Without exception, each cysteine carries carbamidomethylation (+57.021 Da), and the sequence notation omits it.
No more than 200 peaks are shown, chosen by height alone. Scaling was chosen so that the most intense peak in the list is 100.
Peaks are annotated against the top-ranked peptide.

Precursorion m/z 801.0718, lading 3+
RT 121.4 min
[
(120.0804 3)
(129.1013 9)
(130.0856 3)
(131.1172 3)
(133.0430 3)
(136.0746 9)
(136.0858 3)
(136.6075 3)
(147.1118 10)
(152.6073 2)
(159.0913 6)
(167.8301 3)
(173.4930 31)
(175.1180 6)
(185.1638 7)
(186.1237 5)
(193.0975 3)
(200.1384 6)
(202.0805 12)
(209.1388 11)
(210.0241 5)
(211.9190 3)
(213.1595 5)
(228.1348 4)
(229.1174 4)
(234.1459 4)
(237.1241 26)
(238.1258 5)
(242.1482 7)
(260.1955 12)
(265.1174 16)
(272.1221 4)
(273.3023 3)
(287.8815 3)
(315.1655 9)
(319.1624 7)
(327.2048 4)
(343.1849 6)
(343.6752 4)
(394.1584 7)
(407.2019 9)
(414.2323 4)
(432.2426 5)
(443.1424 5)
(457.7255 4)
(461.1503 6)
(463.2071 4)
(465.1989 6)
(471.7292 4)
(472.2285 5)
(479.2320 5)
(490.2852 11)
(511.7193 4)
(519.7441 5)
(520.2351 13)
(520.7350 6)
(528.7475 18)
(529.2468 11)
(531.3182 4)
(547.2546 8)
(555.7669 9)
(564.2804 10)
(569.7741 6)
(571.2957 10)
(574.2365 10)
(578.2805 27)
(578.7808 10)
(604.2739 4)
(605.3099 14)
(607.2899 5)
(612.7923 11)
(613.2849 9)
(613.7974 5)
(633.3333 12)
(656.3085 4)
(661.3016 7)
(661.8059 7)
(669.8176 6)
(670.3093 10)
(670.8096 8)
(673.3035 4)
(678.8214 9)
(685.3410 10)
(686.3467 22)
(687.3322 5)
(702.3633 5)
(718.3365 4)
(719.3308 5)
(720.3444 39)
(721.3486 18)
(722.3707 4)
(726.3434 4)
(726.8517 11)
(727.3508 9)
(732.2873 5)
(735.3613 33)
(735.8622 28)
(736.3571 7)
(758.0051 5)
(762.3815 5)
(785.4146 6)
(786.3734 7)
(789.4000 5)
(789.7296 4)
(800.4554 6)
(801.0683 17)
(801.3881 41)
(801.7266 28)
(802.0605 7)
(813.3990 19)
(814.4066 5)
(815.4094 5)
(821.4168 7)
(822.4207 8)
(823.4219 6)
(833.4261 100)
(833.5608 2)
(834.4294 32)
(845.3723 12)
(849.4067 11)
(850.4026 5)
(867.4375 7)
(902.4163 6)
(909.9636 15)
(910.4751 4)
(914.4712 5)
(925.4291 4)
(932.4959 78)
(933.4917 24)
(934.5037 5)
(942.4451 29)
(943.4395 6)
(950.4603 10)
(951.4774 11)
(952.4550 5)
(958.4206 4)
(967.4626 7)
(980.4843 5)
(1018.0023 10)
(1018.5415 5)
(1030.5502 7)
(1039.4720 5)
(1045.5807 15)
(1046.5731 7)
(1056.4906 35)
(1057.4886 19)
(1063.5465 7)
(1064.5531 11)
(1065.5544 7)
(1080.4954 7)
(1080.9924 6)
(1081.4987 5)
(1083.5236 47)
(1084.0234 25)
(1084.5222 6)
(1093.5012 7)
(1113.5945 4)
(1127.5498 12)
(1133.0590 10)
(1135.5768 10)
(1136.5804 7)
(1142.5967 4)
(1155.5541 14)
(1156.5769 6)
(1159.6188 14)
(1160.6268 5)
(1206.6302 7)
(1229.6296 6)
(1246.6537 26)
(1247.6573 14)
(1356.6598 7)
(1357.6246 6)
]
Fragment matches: {"129.10": "y1-H2O", "130.09": "y1-NH3", "147.11": "y1", "159.09": "imm(W)", "185.16": "internal LV-CO", "200.14": "internal NL-CO", "202.08": "internal SN", "213.16": "internal LV", "228.13": "internal NL", "229.12": "internal VE", "260.20": "y2", "315.17": "internal SNL", "327.20": "internal NLV", "343.18": "b2", "407.20": "b6²⁺", "414.23": "internal VSNL", "461.15": "internal DDTE", "463.21": "b7-NH3²⁺", "471.73": "b7²⁺", "472.23": "b7²⁺ 13C", "490.29": "y4", "519.74": "b8-H2O²⁺", "520.24": "b8-NH3²⁺", "520.74": "b8-NH3²⁺ 13C", "528.75": "b8²⁺", "529.25": "b8²⁺ 13C", "569.77": "b9-NH3²⁺", "571.30": "b4", "578.28": "b9²⁺", "578.78": "b9²⁺ 13C", "605.31": "y5", "612.79": "b10-H2O²⁺", "613.28": "b10-NH3²⁺", "669.82": "b11-H2O²⁺", "670.31": "b11-NH3²⁺", "670.81": "b11-NH3²⁺ 13C", "678.82": "b11²⁺", "685.34": "b5", "720.34": "y6", "721.35": "y6 13C", "726.34": "b12-H2O²⁺", "726.85": "b12-NH3²⁺", "727.35": "b12-NH3²⁺ 13C", "735.36": "b12²⁺", "735.86": "b12²⁺ 13C", "736.36": "b12²⁺ 13C2", "801.07": "parent³⁺", "813.40": "b6", "814.41": "b6 13C", "815.41": "y7-H2O", "833.43": "y7", "834.43": "y7 13C", "914.47": "y8-H2O", "925.43": "b7-NH3", "932.50": "y8", "933.49": "y8 13C", "942.45": "b7", "980.48": "y17²⁺", "1039.47": "b8-NH3", "1045.58": "y9", "1056.49": "b8", "1057.49": "b8 13C", "1142.60": "y10-NH3", "1155.55": "b9", "1159.62": "y10", "1160.63": "y10 13C", "1229.63": "y11-NH3", "1246.65": "y11", "1247.66": "y11 13C"}
Match: WRVENQENVSNLVIDDTELK
Estimated probability: 99%
Also possible: none
Modifications: none
Chemical formula: C103H165N29O37
Calculated mass: 2400.1921 Da
Precursor error: +0.6 ppm
Cleavages seen: 17 of 19
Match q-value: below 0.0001
Protein: Adenylyl cyclase-associated protein 1 (Cap1, P40124)
Position in protein: 328-347
Species: Mus musculus
Order taken from the database: W1-R2, T17-E18
Apparently also in the isolation window: TYEAALETIQNMSK, charge 2, m/z 799.89; its peaks: y2 234.15, b2 265.12, b3 394.16, b4 465.20, y4 479.23, y5 607.29, y7 821.42, y8 950.46, y9 1063.55

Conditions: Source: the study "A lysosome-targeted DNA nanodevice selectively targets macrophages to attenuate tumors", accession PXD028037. Species of origin: Mus musculus. The proteins were cleaved with trypsin. Which instrument and fragmentation? Orbitrap Fusion Lumos and HCD.